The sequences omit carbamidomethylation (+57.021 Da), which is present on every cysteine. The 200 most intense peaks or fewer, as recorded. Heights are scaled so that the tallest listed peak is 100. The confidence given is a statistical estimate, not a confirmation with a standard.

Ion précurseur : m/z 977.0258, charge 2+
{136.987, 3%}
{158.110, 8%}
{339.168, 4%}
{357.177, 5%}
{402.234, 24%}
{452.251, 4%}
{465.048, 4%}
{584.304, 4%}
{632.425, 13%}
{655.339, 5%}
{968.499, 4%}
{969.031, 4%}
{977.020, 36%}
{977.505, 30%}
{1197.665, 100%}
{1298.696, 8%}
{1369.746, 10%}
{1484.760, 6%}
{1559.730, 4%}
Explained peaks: y_11+ = 1197.665, precursor++ = 977.020, y_13+ = 1369.746, y_12+ = 1298.696, b_4+ = 357.177, b_7+ = 655.339, b_6+ = 584.304, b_4-H2O+ = 339.168, precursor-NH3++ = 968.499, b_5-H2O+ = 452.251
Top hit: TPASINATPANINLADLTR, 60%

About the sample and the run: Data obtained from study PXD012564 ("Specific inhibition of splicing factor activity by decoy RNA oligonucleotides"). Species sampled: Homo sapiens. Sample conditions: strain: HEK293; material: nuclear extract; extract: biotinylated RNA oligonucleotide pull-down. Proteolysis: trypsin. The mass spectrometer used for acquisition was Q Exactive. The peak lists were processed by MaxQuant, which moves fragments of known charge to their 1+ m/z.